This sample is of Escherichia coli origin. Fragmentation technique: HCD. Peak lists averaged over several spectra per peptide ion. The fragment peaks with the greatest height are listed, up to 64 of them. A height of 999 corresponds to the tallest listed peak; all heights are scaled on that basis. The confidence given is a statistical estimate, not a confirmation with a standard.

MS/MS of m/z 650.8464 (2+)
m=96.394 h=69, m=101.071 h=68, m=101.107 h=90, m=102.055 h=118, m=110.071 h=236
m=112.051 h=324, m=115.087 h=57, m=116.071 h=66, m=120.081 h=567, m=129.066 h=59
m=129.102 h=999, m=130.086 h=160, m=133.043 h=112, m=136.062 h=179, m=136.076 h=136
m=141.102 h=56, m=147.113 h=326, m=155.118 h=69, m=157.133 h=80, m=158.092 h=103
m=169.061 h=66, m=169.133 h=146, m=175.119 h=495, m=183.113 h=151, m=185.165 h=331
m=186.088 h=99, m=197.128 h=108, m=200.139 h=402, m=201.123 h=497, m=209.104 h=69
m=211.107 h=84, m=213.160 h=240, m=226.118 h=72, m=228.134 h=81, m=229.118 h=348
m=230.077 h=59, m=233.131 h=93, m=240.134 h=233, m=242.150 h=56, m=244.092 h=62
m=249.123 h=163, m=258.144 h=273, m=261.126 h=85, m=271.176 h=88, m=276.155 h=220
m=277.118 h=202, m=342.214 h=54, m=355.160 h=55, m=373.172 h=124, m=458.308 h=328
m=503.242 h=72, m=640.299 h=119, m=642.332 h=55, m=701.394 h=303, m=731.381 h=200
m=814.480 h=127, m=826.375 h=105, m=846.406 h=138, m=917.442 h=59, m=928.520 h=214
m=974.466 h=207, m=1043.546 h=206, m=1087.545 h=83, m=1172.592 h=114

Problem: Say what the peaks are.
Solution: 175.119: y1 +R; 458.308: y4 +VAL; 701.394: y7 +GAD; 814.480: y8 +L; 928.520: y9 +N; 1043.546: y10 +N(+0.98); 1172.592: y11 +E; 258.144: b2 +KE; 373.172: b3 +N(+0.98); 158.092: y1-NH3; 271.176: y2-NH3; 342.214: y3-NH3; 240.134: b2-H2O; 355.160: b3-H2O; 640.299: b6-NH3; 101.107: a1; 642.332: prec-NH3^2; 242.150: int. LGA; 244.092: int. GAD; 102.055: imm. E

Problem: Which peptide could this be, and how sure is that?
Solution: KEN(+0.98)NLGADVALR
Estimated confidence: probable